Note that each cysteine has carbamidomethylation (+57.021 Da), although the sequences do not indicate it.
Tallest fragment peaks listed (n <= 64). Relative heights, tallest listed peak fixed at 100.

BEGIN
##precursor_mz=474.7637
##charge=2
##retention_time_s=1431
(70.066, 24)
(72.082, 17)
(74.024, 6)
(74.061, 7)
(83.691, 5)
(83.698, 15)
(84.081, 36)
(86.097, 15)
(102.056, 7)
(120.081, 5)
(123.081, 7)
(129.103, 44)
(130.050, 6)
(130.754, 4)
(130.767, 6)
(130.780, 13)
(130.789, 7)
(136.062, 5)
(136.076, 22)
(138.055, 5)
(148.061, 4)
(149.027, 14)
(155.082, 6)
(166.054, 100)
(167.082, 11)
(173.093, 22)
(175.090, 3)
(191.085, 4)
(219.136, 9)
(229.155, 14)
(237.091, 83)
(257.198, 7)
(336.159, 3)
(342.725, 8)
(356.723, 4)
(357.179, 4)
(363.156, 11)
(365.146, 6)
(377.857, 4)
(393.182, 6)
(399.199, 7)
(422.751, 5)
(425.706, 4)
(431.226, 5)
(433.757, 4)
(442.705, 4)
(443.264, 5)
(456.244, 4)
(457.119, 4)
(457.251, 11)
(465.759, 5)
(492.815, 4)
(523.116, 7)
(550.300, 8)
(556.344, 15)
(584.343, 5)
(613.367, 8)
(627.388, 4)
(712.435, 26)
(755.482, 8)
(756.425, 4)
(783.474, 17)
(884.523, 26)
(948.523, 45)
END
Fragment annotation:
166.054 → y1
237.091 → y2
948.523 → precursor
84.081 → immonium K-NH3
712.435 → b7
173.093 → y2-CH4SO
72.082 → immonium V
783.474 → b8
86.097 → immonium L/I
556.344 → b5
613.367 → b6
755.482 → a8
102.056 → y1-CH4SO
257.198 → b2
393.182 → y4
443.264 → b4
465.759 → precursor-H2O^2
356.723 → b7^2
357.179 → internal ADIG
756.425 → y8-CH4SO
336.159 → y3
Likeliest peptide: KKADIGVAM(+15.99)
Probability correct: 0.99
PTMs: oxidation on M9 | Chemical formula: C40H73N11O13S | Monoisotopic mass: 947.5110 Da | Precursor error: +1.9 ppm | Bond coverage: 6 of 8 | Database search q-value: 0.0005 | Neutral mass: 947.513 Da

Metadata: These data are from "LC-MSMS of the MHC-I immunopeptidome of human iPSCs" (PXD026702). Source species: Homo sapiens. Proteolytic digestion was not part of the sample preparation. The instrument in this experiment was Q Exactive HF.